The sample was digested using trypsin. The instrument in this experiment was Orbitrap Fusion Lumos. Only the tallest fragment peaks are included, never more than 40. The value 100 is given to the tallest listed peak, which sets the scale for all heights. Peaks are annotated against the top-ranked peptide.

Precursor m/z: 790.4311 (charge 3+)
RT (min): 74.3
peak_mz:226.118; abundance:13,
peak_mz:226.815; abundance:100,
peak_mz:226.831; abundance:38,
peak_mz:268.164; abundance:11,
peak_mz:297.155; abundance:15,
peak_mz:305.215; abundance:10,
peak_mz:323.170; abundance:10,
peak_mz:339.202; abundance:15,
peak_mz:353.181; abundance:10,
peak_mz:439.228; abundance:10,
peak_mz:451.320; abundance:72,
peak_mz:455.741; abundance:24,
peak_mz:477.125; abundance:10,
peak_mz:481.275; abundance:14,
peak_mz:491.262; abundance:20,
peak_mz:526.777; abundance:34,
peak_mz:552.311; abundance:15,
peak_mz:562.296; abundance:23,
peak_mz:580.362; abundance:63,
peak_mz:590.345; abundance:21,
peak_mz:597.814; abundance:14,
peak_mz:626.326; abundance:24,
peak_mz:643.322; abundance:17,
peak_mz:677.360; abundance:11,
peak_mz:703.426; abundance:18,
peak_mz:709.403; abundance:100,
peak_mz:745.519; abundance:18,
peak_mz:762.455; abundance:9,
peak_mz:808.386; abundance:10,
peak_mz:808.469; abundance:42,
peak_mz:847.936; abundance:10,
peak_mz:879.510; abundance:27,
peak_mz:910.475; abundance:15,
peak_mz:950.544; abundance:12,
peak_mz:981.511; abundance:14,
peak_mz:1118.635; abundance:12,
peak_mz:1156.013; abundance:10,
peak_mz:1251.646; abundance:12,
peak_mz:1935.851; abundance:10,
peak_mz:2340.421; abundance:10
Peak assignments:
m/z 451.320: y1
m/z 580.362: y2
m/z 709.403: y3
m/z 808.469: y4
m/z 879.510: y5
m/z 950.544: y6
m/z 1118.635: y8
m/z 643.322: b7
m/z 910.475: b10
m/z 981.511: b11
m/z 1251.646: b15
m/z 226.118: int(AGP)
m/z 268.164: int(APV)
m/z 297.155: int(AAGP)
m/z 339.202: int(AAPV)
m/z 481.275: int(PVAAAA)
m/z 305.215: cleaved tag
Potential peptides:
- WGVSAAAPVAAAAAGPAAAVEEK[TMTpro], 90%
Elemental formula: C100[13C]7H170N26[15N]2O32 | Error: +0.1 ppm | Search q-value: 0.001 | Taxon: Bdellovibrio bacteriovorus | Precursor neutral mass: 2368.271 Da | Stretches of unproven order: W1-A7, P8-A10, A12-G15, P16-A17